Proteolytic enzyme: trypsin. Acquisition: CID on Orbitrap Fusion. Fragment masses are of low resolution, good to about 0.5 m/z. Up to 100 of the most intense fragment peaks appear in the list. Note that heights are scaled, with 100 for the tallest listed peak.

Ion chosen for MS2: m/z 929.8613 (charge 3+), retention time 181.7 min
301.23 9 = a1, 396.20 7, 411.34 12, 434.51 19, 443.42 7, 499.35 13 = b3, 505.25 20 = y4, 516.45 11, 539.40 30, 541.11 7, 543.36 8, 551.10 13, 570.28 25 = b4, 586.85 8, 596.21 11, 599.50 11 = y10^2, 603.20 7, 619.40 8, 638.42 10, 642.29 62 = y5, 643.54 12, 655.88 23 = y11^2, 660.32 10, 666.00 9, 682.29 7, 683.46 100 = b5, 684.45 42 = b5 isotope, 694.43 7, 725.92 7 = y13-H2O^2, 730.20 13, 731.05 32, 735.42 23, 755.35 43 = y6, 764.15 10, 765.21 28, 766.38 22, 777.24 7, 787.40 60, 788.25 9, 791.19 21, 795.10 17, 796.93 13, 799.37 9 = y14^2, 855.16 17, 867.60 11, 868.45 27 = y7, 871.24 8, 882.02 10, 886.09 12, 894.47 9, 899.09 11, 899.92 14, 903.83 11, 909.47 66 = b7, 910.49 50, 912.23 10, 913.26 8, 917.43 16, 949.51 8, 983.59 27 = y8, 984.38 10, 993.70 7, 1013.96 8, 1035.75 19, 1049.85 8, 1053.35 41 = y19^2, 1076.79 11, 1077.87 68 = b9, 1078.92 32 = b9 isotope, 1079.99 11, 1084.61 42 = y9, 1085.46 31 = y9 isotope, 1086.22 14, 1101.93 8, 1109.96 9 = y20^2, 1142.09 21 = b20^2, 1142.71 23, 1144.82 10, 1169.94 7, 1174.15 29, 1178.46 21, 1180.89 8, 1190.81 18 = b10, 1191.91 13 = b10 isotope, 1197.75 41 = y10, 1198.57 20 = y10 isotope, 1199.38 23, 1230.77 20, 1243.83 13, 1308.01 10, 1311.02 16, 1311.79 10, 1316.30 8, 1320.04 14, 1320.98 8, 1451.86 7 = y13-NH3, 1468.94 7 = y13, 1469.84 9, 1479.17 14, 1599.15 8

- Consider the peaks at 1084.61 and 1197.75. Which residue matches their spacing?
  Gap of 113.14 observed, consistent with residue mass 113.08 for leucine or isoleucine (L/I).

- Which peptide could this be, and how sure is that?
  [TMT6plex]-VLGALPEPAIEGTLLTDLIHAMQR
Confidence: 99%